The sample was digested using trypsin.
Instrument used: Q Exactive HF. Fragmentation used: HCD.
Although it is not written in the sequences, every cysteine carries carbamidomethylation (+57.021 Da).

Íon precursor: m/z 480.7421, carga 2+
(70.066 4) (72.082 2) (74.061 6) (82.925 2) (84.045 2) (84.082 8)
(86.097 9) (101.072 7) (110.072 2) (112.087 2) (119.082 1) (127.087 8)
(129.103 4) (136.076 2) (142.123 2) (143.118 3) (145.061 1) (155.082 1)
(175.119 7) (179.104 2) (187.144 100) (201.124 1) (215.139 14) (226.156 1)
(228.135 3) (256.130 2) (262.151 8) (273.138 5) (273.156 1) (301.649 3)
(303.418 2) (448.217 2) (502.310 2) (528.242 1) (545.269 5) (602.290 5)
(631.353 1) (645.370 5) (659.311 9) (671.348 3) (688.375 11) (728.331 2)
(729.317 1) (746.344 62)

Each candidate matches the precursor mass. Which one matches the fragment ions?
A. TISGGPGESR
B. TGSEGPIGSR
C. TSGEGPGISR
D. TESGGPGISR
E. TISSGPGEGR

TISGGPGESR, listed as A.

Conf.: confident
Fragment matches:
| m/z | ion |
|---|---|
| 70.066 | immonium P |
| 74.061 | a1 |
| 84.045 | immonium E-H2O |
| 86.097 | immonium L/I |
| 112.087 | immonium R-NH3 |
| 127.087 | int(GP-CO) |
| 145.061 | int(SG) |
| 155.082 | int(GP) |
| 175.119 | y1 |
| 187.144 | a2 |
| 201.124 | int(IS) |
| 215.139 | b2 |
| 262.151 | y2 |
| 273.138 | y5 2+ |
| 301.649 | y6 2+ |
| 448.217 | y4 |
| 528.242 | y5-NH3 |
| 545.269 | y5 |
| 602.290 | y6 |
| 659.311 | y7 |
| 728.331 | y8-H2O |
| 729.317 | y8-NH3 |
| 746.344 | y8 |